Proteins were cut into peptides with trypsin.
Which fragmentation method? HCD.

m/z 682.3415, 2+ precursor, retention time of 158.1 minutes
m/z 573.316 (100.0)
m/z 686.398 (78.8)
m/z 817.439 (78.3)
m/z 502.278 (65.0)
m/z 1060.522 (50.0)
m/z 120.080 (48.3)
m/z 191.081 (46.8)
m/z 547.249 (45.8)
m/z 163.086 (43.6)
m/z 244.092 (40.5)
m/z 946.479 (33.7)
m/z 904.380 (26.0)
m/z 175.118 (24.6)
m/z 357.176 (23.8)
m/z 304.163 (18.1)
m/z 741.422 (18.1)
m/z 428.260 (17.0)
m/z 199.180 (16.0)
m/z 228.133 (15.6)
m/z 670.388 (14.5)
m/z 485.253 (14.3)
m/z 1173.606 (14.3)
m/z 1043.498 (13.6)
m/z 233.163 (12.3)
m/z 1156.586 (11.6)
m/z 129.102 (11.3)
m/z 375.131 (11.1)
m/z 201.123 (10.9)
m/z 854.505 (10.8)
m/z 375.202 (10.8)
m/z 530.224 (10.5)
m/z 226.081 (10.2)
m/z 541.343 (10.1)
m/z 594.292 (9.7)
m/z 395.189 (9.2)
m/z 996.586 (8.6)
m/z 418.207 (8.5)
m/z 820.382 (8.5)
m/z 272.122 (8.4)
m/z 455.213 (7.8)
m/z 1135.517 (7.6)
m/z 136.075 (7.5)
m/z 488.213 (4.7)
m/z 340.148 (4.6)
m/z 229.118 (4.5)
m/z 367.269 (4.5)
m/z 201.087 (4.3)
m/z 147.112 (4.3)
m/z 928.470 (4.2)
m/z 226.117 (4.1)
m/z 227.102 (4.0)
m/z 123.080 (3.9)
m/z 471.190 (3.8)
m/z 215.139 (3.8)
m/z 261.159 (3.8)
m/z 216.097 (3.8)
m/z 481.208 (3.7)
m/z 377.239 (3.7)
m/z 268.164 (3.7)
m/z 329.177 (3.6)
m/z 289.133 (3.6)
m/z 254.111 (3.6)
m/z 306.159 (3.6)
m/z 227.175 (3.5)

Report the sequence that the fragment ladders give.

Charge 2+ and m/z 682.3415 put the neutral mass of the precursor at 1362.668 Da.

Take water plus a proton (19.018) as the start and read the y series from the C-terminus:
y1 175.118: +156.100 = R
y2 306.159: +131.041 = M
y4 502.278: +196.119 = a gap that may be P + V (this step gives no order)
y5 573.316: +71.038 = A
y6 686.398: +113.082 = L/I
y7 817.439: +131.041 = M
y8 946.479: +129.040 = E
y9 1060.522: +114.043 = N
y10 1173.606: +113.084 = L/I
From the last y ion to the intact peptide (MH+): 190.07 = F with the terminal +43.01

b series read N-terminus first; origin at a proton (1.007):
b1 191.081: +190.074 = F with the terminal +43.01
b2 304.163: +113.082 = L/I
b3 418.207: +114.044 = N
b4 547.249: +129.042 = E

The steps fix [Carbamyl]-FLNEMLA<gap 196.119>MR, where a mass stands for residues that they leave open. L is written for L/I.

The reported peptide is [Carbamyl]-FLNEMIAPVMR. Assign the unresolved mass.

The gap of 196.119 is PV, calculated 196.121.
The whole peptide comes to 1362.679 Da, against 1362.668 measured.

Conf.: 99%
Peaks accounted for: 120.08 is immonium F, 163.09 is a1, 175.12 is y1, 191.08 is b1, 216.10 is int(NE-CO), 226.08 is int(NE-H2O), 228.13 is int(LN), 244.09 is int(NE), 268.16 is int(APV), 289.13 is y2-NH3, 304.16 is b2, 306.16 is y2, 357.18 is int(LNE), 375.13 is int(NEM), 418.21 is b3, 485.25 is y4-NH3, 488.21 is int(LNEM), 502.28 is y4, 530.22 is b4-NH3, 547.25 is b4, 573.32 is y5, 686.40 is y6, 817.44 is y7, 928.47 is y8-H2O, 946.48 is y8, 1043.50 is y9-NH3, 1060.52 is y9, 1156.59 is y10-NH3, 1173.61 is y10